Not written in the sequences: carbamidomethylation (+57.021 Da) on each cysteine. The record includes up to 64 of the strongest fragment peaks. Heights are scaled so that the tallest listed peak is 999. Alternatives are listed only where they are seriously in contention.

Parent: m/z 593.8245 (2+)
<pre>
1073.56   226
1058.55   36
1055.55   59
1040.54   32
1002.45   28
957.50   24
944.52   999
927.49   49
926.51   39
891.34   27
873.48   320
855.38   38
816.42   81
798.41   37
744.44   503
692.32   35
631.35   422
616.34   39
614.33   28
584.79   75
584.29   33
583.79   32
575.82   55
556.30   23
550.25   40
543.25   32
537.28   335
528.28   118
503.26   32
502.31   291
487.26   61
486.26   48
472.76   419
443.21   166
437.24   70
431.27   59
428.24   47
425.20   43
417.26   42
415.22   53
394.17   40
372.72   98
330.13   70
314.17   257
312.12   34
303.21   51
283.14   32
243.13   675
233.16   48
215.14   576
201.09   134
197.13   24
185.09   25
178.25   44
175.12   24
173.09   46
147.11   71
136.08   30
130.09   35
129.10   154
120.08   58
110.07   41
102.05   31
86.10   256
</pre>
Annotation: L/I immonium at 86.10 | E immonium at 102.05 | y1-H2O at 129.10 | y1-NH3 at 130.09 | y1 at 147.11 | internal EA-CO at 173.09 | internal EA at 201.09 | a2 at 215.14 | b2 at 243.13 | y2 at 303.21 | internal EAE-H2O at 312.12 | b3 at 314.17 | internal EAE at 330.13 | y6^2+ at 372.72 | a4 at 415.22 | b4-H2O at 425.20 | y7-H2O^2+ at 428.24 | y3 at 431.27 | y7^2+ at 437.24 | b4 at 443.21 | y8^2+ at 472.76 | y4 at 502.31 | y9-H2O^2+ at 528.28 | y9^2+ at 537.28 | b5 at 556.30 | y5-NH3 at 614.33 | y5 at 631.35 | y6 at 744.44 | y7 at 873.48 | y8-H2O at 926.51 | y8-NH3 at 927.49 | y8 at 944.52 | b9 at 1040.54 | y9-H2O at 1055.55 | y9 at 1073.56
Call: IEAELEAQRK (0.99)
Modifications: none
Elemental formula: C50H87N15O18
Error: -0.8 ppm
Intensity explained: 85%
Bond coverage: 9 of 9
Precursor neutral mass: 1185.634 Da

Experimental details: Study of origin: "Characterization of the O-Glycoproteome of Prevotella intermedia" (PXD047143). The origin of the sample is Prevotella intermedia ATCC 25611 = DSM 20706. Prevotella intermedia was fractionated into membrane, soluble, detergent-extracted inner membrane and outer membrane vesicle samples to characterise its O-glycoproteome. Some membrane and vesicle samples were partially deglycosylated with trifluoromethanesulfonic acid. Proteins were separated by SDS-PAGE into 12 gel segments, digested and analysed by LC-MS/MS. The proteins had been digested by trypsin. Acquisition was done on Orbitrap Fusion Lumos.